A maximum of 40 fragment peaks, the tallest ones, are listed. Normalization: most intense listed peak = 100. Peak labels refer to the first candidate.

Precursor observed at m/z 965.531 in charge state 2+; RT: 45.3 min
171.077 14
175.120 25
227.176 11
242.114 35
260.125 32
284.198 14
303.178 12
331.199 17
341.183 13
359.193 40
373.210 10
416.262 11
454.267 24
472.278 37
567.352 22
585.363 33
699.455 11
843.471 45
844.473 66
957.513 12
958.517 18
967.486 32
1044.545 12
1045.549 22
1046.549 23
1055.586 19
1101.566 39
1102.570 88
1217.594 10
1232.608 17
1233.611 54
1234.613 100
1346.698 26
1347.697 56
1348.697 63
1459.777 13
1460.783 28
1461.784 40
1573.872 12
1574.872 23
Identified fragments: 175.120: y1; 303.178: y2; 416.262: y3; 843.471: y8; 957.513: y9; 1044.545: y10; 1101.566: y11; 1232.608: y12; 260.125: b3; 359.193: b4; 472.278: b5; 585.363: b6; 171.077: b2-H2O; 242.114: b3-H2O; 341.183: b4-H2O; 454.267: b5-H2O; 567.352: b6-H2O; 331.199: a4; 284.198: int AVL
Sequences that fit: {"STAVLLIMGSNPSGSVLQR": "99%"}
PTMs: none
Theoretical neutral mass: 1929.0353 Da
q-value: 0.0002
Neutral mass: 1929.047 Da
Order not shown by the fragments: S1-A3, P12-V16

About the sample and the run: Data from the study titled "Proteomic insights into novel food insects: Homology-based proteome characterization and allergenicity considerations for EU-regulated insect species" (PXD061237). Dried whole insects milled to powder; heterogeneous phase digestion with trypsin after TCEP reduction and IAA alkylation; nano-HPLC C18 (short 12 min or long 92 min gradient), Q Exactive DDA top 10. The sample: material: dried whole insect powder. Digestion of the proteins employed trypsin. Acquisition instrument: Q Exactive HF.